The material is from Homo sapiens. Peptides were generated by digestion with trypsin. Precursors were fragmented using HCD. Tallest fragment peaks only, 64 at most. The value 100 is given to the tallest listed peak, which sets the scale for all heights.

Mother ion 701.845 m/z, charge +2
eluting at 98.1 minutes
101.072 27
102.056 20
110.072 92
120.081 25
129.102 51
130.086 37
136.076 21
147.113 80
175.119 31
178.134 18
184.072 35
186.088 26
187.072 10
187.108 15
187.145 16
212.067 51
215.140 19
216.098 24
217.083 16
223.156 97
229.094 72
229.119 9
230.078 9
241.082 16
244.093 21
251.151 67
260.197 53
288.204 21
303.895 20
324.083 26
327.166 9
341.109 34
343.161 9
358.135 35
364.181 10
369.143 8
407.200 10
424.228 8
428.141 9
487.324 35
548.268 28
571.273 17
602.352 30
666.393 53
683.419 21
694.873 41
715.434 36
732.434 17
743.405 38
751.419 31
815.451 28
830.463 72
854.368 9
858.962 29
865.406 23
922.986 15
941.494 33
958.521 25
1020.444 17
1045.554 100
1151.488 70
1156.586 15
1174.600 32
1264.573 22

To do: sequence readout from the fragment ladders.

Precursor: m/z 701.845; charge: 2+; neutral mass: 1401.675 Da.

y ladder, read from the C-terminal end, beginning with water plus a proton (19.018):
y1 147.113: +128.095 = K
y2 260.197: +113.084 = L/I
y4 487.324: +227.127 = possibly A + R, or L/I + N, or Q + V
y5 602.352: +115.028 = D
y6 715.434: +113.082 = L/I
y7 830.463: +115.029 = D
y8 958.521: +128.058 = Q
y9 1045.554: +87.033 = S
y10 1174.600: +129.046 = perhaps E
From the last y ion to the intact peptide (MH+): 228.08 = possibly M + P, or N + N

b-ion series, N-terminus onward, starting at 1.007 (a proton):
b2 229.094: +228.087 = possibly M + P, or N + N
b3 358.135: +129.041 = perhaps E

The steps fix <228.087><129.041>SQDLD<227.127>LK, where a mass stands for residues that they leave open. L stands for leucine or isoleucine, which have the same mass.

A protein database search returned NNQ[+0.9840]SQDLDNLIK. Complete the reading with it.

NN accounts for the 228.087 gap (calc. 228.086).
Q[+0.9840] accounts for the 129.041 gap (calc. 129.043).
NL accounts for the 227.127 gap (calc. 227.127).
Peptide mass: 1401.674 Da (calculated).

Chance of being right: 0.98
Ion assignments:
101.072  Imm-Q
129.102  y1-H2O
130.086  y1-NH3
147.113  y1
212.067  b2-NH3
229.094  b2
260.197  y2
341.109  b3-NH3
343.161  LDN internal
358.135  b3
428.141  b4-NH3
487.324  y4
602.352  y5
715.434  y6
830.463  y7
941.494  y8-NH3
958.521  y8
1045.554  y9
1156.586  y10-H2O
1174.600  y10